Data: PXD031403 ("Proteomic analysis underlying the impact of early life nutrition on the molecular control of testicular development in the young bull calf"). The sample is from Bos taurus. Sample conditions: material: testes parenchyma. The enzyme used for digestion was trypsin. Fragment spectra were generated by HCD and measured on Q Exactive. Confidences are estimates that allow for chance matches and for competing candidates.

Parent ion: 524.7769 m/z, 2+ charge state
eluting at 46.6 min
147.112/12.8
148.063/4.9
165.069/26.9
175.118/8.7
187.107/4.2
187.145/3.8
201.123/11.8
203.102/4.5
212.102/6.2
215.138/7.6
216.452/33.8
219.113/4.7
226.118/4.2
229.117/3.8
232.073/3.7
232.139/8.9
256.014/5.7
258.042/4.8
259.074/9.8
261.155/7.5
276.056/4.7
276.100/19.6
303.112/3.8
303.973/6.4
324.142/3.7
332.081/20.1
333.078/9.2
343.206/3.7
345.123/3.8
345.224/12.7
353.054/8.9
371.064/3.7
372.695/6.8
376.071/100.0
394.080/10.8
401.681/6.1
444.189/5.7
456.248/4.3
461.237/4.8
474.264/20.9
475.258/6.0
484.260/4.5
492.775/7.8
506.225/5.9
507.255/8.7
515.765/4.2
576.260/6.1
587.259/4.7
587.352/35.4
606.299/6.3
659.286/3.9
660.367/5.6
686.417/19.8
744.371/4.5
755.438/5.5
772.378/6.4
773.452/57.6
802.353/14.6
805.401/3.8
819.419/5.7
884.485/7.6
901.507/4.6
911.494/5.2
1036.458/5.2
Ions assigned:
mz,ion
175.118,y1 +R
232.139,y2 +G
345.224,y3 +L
474.264,y4 +E
587.352,y5 +I
686.417,y6 +V
773.452,y7 +S
901.507,y8 +Q
276.100,b2 +M[+15.9949]Q
755.438,y7-H2O
884.485,y8-NH3
212.102,b2-CH4SO
259.074,b2-NH3
345.123,b3-H2O
444.189,b4-H2O
492.775,precursor-CH4SO^2
515.765,precursor-H2O^2
Possible identities:
1. M[+15.9949]QSVIELGR (confident)
Modifications: oxidation on M1; Calculated mass: 1047.5383 Da; Matched intensity: 35%; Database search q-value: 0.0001; Protein's organism: Bos taurus; Neutral mass: 1047.539 Da
Probable second peptide in the scan: LTWHAYPEDAENK (3+), giving y1 147.112, b2 215.138, y2 261.155, y4 461.237, y5 576.260, b6 772.378, y7 802.353, y9 1036.458